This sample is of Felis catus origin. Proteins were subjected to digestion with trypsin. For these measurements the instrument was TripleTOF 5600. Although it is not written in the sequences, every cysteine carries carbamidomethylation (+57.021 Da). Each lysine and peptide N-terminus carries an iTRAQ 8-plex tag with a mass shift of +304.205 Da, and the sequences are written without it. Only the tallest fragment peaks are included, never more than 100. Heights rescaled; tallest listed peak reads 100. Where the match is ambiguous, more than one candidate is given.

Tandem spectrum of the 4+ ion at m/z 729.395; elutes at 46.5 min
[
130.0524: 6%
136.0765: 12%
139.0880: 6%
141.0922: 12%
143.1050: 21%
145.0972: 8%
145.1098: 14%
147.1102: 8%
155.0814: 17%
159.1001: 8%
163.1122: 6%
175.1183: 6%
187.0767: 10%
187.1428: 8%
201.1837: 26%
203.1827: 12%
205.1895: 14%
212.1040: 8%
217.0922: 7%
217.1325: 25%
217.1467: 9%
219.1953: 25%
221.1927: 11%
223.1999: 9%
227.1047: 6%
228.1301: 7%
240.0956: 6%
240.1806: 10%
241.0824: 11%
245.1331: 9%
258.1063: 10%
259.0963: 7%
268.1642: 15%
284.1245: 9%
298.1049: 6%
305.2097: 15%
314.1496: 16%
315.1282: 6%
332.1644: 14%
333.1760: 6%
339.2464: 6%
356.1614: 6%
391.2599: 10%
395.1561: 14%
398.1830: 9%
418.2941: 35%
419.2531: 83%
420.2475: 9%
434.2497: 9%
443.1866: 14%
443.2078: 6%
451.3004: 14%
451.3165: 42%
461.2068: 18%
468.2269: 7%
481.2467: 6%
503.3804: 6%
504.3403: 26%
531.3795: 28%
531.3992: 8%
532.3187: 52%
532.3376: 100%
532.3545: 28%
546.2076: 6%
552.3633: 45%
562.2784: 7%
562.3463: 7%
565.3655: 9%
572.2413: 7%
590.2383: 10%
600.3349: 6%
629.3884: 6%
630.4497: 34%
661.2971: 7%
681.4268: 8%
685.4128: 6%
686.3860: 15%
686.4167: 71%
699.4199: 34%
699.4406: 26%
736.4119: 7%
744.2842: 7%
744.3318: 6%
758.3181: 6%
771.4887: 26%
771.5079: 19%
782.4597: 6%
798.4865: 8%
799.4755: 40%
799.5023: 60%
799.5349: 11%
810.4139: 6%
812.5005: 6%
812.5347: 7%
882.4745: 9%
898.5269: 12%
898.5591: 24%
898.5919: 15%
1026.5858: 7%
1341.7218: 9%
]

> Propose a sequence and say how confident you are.
NLPGLVQEGEPFSEEATLFTK (0.99)

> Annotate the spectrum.
268.1642,int(LPG)
284.1245,int(GEP)
305.2097,whole tag
315.1282,int(QEG)
391.2599,a1
419.2531,b1
451.3165,y1
504.3403,a2
532.3376,b2
552.3633,y2
629.3884,b3
681.4268,y3-H2O
686.4167,b4
699.4406,y3
782.4597,b5-NH3
799.5023,b5
898.5591,b6
1341.7218,b10

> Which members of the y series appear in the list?
y1, y2 and y3.

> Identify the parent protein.
Staphylococcal nuclease domain-containing protein (SND1, A0ABI7WSD9), residues 566 to 586.

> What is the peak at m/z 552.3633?
For m/z 552.3633, the assignment is y2: the last 2 residues (TK), charge 1+.

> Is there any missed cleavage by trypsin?
No site was missed.